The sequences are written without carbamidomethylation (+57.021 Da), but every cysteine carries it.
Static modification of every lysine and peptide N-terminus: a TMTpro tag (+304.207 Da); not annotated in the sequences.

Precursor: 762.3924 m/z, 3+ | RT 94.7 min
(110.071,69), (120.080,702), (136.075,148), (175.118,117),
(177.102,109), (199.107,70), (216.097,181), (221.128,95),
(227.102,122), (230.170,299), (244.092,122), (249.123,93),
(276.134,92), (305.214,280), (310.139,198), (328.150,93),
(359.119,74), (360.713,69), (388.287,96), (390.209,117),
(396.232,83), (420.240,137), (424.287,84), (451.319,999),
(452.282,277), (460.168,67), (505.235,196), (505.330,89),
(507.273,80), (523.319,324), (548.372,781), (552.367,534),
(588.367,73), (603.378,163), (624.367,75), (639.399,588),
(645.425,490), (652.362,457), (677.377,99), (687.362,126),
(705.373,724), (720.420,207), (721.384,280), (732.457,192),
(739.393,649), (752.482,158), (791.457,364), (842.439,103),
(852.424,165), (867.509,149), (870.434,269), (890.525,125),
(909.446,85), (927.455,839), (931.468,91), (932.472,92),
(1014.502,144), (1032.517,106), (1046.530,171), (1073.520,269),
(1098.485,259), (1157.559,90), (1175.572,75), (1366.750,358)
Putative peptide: FAESMGFTNEDLSTK
ID confidence: secure, 99%
Formula: C88[13C]14H159N19[15N]4O33S
Error: +0.5 ppm
Bonds covered: 12 of 14
Protein match: N(4)-(beta-N-acetylglucosaminyl)-L-asparaginase (Aga, Q64191)
Location: 135-149
Taxon: Mus musculus
Neutral mass: 2284.155 Da
Order not fixed by the main ion series: F7-T8, N9-E10
Peak assignments:
(110.071,69) (n/a), (120.080,702) (immonium F), (136.075,148) (n/a), (175.118,117) (n/a),
(177.102,109) (n/a), (199.107,70) (n/a), (216.097,181) (int(TN)), (221.128,95) (int(FT-CO)),
(227.102,122) (n/a), (230.170,299) (n/a), (244.092,122) (int(NE)), (249.123,93) (int(FT)),
(276.134,92) (n/a), (305.214,280) (cleaved tag), (310.139,198) (n/a), (328.150,93) (n/a),
(359.119,74) (int(NED)), (360.713,69) (n/a), (388.287,96) (n/a), (390.209,117) (n/a),
(396.232,83) (n/a), (420.240,137) (n/a), (424.287,84) (a1), (451.319,999) (y1),
(452.282,277) (b1), (460.168,67) (int(TNED)), (505.235,196) (n/a), (505.330,89) (n/a),
(507.273,80) (n/a), (523.319,324) (b2), (548.372,781) (n/a), (552.367,534) (y2),
(588.367,73) (n/a), (603.378,163) (n/a), (624.367,75) (a3), (639.399,588) (y3),
(645.425,490) (n/a), (652.362,457) (b3), (677.377,99) (n/a), (687.362,126) (n/a),
(705.373,724) (n/a), (720.420,207) (n/a), (721.384,280) (b4-H2O), (732.457,192) (n/a),
(739.393,649) (b4), (752.482,158) (y4), (791.457,364) (n/a), (842.439,103) (a5),
(852.424,165) (b5-H2O), (867.509,149) (y5), (870.434,269) (b5), (890.525,125) (n/a),
(909.446,85) (b6-H2O), (927.455,839) (b6), (931.468,91) (n/a), (932.472,92) (n/a),
(1014.502,144) (n/a), (1032.517,106) (n/a), (1046.530,171) (n/a), (1073.520,269) (n/a),
(1098.485,259) (n/a), (1157.559,90) (b8-H2O), (1175.572,75) (b8), (1366.750,358) (n/a)
Likely co-fragmented peptide: DSPTPETFQMLSPPK (3+, m/z 761.74): 507.273: b2 | 548.372: y2 | 645.425: y3 | 705.373: b4 | 732.457: y4 | 931.468: b6 | 1032.517: b7

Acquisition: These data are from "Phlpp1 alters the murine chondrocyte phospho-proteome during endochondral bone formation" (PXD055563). Sample: Mus musculus. Conditions of this sample: material: chondrocytes; extract: total protein (unenriched); fraction: 05. Cleaved with trypsin. Instrument = Orbitrap Fusion Lumos.